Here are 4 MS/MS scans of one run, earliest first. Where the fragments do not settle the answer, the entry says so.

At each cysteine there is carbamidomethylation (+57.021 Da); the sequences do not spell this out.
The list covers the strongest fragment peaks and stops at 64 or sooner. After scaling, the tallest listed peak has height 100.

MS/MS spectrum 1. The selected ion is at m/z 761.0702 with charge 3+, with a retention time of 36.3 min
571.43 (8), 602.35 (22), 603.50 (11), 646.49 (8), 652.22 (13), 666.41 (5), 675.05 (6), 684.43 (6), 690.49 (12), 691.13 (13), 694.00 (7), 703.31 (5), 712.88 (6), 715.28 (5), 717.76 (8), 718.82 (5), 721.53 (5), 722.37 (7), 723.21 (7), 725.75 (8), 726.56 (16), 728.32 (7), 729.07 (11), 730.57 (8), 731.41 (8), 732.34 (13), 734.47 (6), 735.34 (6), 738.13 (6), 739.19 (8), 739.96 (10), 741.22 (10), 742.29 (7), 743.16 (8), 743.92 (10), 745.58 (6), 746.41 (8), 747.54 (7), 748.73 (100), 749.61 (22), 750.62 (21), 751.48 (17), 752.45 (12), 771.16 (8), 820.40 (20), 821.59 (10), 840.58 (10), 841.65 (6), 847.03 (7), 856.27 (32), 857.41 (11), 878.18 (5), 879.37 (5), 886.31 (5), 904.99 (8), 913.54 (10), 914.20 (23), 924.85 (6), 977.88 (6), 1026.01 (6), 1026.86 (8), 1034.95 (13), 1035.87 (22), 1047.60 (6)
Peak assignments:
  731.41 y13++
  691.13 b6
  820.40 b7
  821.59 b7 13C
Peptide call: KSHNSHEVEENGSVFVKLLK (prob. 90%)
Protein: Fanconi anemia group D2 protein homolog (Fancd2, Q80V62)

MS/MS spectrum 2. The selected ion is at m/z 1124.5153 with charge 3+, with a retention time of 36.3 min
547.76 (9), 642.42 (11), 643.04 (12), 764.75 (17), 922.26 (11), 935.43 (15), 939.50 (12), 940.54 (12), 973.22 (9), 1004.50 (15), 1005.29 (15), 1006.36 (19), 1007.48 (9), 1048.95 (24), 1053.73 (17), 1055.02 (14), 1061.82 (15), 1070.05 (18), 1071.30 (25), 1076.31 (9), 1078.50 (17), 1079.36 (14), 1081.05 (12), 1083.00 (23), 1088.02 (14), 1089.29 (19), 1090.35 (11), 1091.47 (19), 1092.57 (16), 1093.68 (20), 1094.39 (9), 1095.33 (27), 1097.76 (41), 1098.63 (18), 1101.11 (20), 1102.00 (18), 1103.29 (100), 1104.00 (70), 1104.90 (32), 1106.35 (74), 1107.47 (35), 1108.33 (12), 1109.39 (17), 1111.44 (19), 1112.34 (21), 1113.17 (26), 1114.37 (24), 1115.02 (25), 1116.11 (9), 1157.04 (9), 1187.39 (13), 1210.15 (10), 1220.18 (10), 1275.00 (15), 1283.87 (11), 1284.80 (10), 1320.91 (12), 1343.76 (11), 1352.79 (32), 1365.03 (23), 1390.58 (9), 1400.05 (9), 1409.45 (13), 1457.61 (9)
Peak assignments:
  1111.44 y9
  642.42 y11++
  1004.50 y17++
  1061.82 y18++
  935.43 b8
  1006.36 b9
  1283.87 y23++ or y11
  1007.48 b9 13C
Peptide call: [+42.0106]-ADVLDLHEAGGEDFAM[+15.9949]DEDGDESIHKLKEK (prob. 60%)

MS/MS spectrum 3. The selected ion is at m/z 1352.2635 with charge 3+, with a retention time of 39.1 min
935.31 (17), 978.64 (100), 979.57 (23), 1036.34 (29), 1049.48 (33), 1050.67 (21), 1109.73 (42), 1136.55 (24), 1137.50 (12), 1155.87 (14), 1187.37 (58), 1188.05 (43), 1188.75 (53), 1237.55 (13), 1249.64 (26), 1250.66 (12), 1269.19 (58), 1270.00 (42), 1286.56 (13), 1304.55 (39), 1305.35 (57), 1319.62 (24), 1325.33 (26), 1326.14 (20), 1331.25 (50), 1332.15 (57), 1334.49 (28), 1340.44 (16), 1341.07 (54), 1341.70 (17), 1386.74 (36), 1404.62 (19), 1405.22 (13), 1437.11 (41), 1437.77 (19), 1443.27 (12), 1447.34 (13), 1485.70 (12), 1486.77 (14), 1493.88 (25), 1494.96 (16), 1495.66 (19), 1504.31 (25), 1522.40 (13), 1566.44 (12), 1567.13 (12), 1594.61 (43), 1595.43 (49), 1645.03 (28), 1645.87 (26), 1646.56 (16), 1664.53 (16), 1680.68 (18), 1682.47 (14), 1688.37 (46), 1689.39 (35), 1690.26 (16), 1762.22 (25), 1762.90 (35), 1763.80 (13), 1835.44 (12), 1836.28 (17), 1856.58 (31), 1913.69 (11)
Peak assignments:
  1049.48 y9
  1136.55 y10
  1249.64 y11
  978.64 y17++
  1036.34 y18++
  1109.73 y19++
  1187.37 y21++
  1269.19 y22++
  1304.55 y23++
  1437.11 y25++
  1493.88 y26++
  1522.40 y27++
  1594.61 y29++
  1645.03 y30++
  1688.37 y31++
  1762.22 y32++
  1835.44 y33++
  1137.50 y10 13C
  1250.66 y11 13C
Peptide call: LSGQM[+15.9949]FSTGSGNTYAYGVM[+15.9949]DSGYRQDLSPEEAYDLGR (prob. 99%)
Protein: Proteasome subunit beta type-8 (Psmb8, P28063)

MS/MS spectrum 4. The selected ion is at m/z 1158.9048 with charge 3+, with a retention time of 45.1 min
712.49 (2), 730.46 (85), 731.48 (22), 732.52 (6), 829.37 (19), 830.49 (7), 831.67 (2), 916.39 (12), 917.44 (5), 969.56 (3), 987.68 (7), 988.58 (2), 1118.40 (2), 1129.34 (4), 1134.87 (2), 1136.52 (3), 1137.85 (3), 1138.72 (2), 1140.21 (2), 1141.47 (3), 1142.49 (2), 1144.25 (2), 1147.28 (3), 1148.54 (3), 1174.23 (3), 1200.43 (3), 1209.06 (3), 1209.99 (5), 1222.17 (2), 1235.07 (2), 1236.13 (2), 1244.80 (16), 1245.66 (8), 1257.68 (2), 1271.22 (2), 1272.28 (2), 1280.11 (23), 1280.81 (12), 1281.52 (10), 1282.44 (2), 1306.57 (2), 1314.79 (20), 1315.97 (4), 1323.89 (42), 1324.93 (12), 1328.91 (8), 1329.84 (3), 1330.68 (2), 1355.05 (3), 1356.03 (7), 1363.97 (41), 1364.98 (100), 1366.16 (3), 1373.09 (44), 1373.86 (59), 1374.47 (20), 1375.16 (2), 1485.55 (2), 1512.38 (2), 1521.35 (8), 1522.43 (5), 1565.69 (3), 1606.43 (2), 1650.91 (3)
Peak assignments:
  730.46 y7
  829.37 y8
  987.68 y10
  1280.11 b25++
  1323.89 b26++
  1373.09 b27++
  1521.35 b30++
  1650.91 b33++
  712.49 y7-H2O
  969.56 y10-H2O
  1314.79 b26-H2O++
  916.39 y9 or b16++
  1244.80 b24++ or b11
  731.48 y7 13C
  830.49 y8 13C
  988.58 y10 13C
Peptide call: DM[+15.9949]GLQELAEQLQTTKEESGAVAAAASVPAQSTAR (prob. 90%)
Protein: Apoptosis-associated speck-like protein containing a CARD (Pycard, Q9EPB4)

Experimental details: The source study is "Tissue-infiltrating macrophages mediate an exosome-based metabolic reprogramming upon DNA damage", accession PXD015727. Source species: Mus musculus. Sample conditions: run type: fraction series; material: bone marrow-derived macrophage conditioned medium; medium: serum-free medium; time: 24 hours culture; extract: SDS-PAGE gel slices, in-gel trypsin digest. Proteolytic enzyme: trypsin. What were the spectra measured on? LTQ Orbitrap. Fragment masses are of low resolution, good to about 0.5 m/z.